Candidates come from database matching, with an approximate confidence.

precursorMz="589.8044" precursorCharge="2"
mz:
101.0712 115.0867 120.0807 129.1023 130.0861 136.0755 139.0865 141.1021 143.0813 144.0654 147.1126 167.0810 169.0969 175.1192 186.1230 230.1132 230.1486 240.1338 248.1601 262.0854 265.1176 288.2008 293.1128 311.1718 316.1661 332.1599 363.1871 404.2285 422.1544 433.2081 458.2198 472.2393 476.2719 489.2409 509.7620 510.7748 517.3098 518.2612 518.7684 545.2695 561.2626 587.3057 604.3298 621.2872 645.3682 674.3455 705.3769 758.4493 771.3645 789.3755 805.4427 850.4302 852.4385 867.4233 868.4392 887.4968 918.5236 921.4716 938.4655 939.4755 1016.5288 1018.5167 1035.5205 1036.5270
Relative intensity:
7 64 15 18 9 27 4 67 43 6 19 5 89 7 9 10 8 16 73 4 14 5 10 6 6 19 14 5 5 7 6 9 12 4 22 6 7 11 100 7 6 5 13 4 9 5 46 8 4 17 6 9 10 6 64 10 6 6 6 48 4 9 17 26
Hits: not identified

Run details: Material from Marchantia polymorpha was analysed. Experimental condition: run type: fraction series; material: thallus with rhizoids; pooled conditions: Tak-1, Tak-2, Mpfer-1, Mpmri-1; extract: strong cation exchange fractionation; fraction: SCX fraction 5. Digestion enzyme: trypsin. MS instrument: Q Exactive Plus | fragmentation: HCD.